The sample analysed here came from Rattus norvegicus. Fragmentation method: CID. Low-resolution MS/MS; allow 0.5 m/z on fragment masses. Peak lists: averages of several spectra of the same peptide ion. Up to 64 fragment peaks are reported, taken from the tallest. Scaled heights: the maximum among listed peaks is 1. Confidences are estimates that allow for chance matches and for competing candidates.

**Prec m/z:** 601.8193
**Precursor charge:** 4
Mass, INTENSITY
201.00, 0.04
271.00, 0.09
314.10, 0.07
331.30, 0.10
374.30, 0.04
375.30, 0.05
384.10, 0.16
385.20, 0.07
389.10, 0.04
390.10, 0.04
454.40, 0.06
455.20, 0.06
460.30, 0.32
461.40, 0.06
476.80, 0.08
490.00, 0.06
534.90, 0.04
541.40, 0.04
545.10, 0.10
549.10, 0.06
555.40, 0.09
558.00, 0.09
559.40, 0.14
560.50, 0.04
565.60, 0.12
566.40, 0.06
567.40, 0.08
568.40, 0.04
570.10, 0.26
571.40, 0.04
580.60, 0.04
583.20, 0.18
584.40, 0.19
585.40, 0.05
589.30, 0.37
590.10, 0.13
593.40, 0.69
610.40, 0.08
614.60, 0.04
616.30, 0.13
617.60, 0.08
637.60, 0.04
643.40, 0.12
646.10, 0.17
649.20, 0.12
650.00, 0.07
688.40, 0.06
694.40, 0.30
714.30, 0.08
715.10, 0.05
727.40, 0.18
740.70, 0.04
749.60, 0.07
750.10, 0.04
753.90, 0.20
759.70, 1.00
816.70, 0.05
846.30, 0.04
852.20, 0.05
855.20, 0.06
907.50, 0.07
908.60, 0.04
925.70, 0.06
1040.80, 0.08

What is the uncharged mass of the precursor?
Using (m/z − 1.00728) × 4, the mass is 2403.248 Da.

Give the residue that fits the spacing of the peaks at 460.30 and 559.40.
It works out to 99.10, which fits valine (V) (residue mass 99.07).

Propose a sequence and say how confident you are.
{"KPVTEFATCHLAQAPNHVVVSR": "near certain"}

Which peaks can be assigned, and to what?
* 460.30 = y4
* 461.40 = y4 isotope
* 541.40 = y5-H2O
* 555.40 = b5
* 558.00 = b10++
* 559.40 = y5
* 560.50 = y5 isotope
* 589.30 = y11++
* 616.30 = b17+++
* 617.60 = y17+++
* 646.10 = y12++
* 649.20 = b18+++
* 694.40 = y19+++
* 727.40 = y20+++
* 749.60 = b14++
* 759.70 = y21+++
* 816.70 = y15++
* 852.20 = y16++
* 855.20 = b16++
* 907.50 = y8
* 908.60 = y8 isotope
* 925.70 = y17++
* 1040.80 = y19++

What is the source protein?
Serotransferrin (Tf, P12346), residues 588 to 609.